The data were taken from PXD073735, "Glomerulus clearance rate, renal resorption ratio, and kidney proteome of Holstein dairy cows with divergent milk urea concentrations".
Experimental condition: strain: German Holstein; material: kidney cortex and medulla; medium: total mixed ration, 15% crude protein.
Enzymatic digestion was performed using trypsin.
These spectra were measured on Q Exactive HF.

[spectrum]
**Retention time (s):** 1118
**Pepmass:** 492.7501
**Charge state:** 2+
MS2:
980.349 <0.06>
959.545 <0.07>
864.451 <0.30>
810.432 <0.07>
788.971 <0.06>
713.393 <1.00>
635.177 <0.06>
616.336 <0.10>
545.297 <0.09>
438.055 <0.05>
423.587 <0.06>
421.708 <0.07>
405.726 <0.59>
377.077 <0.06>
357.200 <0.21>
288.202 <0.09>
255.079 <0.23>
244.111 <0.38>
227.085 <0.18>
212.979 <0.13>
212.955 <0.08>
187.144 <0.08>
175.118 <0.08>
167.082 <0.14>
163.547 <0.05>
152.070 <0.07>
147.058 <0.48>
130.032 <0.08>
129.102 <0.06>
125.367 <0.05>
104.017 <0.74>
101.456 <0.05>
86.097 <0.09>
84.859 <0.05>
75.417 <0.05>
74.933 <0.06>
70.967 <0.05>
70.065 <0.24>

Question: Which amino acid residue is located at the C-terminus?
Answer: Arginine (R).

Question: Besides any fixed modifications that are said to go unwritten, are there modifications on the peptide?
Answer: Yes. Present: propionamide on C1.

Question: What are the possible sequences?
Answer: C(pam)PPAQELR
Estimated probability: 0.99

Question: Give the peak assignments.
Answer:
* 175.12 = y1
* 288.20 = y2
* 545.30 = y4
* 616.34 = y5
* 713.39 = y6
* 357.20 = y6++
* 810.43 = y7
* 405.73 = y7++
* 147.06 = a1
* 244.11 = a2
* 70.07 = immonium P
* 86.10 = immonium L/I

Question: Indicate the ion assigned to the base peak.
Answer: You are looking at y6 at m/z 713.393, which corresponds to the last 6 residues (PAQELR), charge 1+.

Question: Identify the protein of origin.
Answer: 2-oxo-4-hydroxy-4-carboxy-5-ureidoimidazoline decarboxylase (URAD, A5PJD0), residues 141 to 148.

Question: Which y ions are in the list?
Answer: y1, y2, y4, y5, y6 and y7.